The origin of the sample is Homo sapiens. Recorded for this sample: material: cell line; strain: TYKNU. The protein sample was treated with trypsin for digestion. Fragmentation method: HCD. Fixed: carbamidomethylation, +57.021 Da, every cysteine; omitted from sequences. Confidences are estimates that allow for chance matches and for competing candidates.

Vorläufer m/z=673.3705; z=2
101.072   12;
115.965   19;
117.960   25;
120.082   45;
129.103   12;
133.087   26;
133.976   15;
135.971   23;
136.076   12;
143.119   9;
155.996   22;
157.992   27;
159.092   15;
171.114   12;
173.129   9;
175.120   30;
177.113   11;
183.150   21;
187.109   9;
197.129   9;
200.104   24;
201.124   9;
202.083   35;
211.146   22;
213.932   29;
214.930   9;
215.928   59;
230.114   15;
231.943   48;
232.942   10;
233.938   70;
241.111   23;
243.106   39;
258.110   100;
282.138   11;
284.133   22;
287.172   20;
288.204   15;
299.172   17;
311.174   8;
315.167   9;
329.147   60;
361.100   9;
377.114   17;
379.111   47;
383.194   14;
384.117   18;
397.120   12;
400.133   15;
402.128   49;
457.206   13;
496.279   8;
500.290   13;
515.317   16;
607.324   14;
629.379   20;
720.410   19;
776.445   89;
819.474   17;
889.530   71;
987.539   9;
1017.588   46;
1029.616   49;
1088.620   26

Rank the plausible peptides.
(+43.01)-DVAQIFNNILR
Match probability: 99%

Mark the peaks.
258.110: b2
776.445: y6
889.530: y7
329.147: b3
1017.588: y8
120.082: immonium F
175.120: y1
1088.620: y9
629.379: y5
299.172: internal VAQ
288.204: y2
230.114: a2
457.206: b4
101.072: immonium Q

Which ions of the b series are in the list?
b2, b3 and b4.

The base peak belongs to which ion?
Assignment for m/z 258.110: b2, i.e. the first 2 residues (DV), charge 1+.